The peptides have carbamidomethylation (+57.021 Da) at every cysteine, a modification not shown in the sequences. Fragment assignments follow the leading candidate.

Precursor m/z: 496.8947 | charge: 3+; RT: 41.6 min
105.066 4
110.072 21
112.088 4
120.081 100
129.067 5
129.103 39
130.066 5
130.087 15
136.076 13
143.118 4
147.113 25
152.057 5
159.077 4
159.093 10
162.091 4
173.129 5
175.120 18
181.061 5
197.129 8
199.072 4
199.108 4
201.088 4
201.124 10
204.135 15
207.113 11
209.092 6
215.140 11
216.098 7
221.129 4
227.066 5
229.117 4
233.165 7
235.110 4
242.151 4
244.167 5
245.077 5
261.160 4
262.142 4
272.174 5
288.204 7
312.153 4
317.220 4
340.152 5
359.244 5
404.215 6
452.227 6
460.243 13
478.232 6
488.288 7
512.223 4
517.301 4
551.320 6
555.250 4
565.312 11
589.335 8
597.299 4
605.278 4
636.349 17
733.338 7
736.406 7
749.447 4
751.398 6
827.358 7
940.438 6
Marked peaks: 120.081: imm F, 129.103: y1-H2O, 147.113: y1, 110.072: imm H, 130.087: y1-NH3, 460.243: y4, 207.113: a2, 159.093: imm W, 827.358: y7, 940.438: y8, 130.066: y2-NH3++, 555.250: y9-NH3++, 235.110: b2, 597.299: y5
Rank 1: FSQWLDDHPSEK [0.99]
Mods: none | Molecular formula: C67H93N17O22 | Precursor error: -3.9 ppm | Explained intensity: 45% | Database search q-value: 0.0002 | From protein: Conserved oligomeric Golgi complex subunit 5 (COG5, Q9UP83) | Location: 805-816 | Species: Homo sapiens | Precursor neutral mass: 1487.662 Da | Order not shown by the fragments: F1-S2, Q3-W4, P9-E11

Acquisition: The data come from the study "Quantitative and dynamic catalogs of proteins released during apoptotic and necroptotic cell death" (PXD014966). Derived from Homo sapiens. Proteins were subjected to digestion with trypsin. Fragmented by HCD.